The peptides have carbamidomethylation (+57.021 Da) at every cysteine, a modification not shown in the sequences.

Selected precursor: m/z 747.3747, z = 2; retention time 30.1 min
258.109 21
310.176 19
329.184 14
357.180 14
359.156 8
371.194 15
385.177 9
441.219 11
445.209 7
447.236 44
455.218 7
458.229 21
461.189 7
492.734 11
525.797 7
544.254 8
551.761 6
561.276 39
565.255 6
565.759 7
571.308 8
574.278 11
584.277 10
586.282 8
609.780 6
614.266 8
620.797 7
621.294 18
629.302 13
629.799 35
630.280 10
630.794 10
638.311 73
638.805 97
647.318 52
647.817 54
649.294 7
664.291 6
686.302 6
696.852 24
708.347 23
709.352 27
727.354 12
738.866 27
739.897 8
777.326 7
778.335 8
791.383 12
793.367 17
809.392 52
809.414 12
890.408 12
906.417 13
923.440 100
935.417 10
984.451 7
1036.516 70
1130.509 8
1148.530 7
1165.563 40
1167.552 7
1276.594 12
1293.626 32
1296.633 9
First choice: TVQELNTFNH(ox)FK (low, 50%)
Fragment assignments:
y3+	447.24
y4+	561.28
y5+	708.35
y6+	809.39
y7+	923.44
y8+	1036.52
y9+	1165.56
y10+	1293.63
y10++	647.32
y11++	696.85
b3+	329.18
b4+	458.23
b5+	571.31
y4-NH3+	544.25
y6-H2O+	791.38
y7-NH3+	906.42
y9-NH3+	1148.53
y9-H2O++	574.28
y10-NH3+	1276.59
y10-H2O++	638.31
y10-NH3++	638.81
precursor-NH3++	738.87
internal QE	258.11
internal VQE	357.18
internal QEL	371.19
y10++ 13C	647.82

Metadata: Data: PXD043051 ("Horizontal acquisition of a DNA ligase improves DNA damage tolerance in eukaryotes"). Derived from Adineta vaga. Proteins were proteolysed with trypsin. Recorded on timsTOF Pro.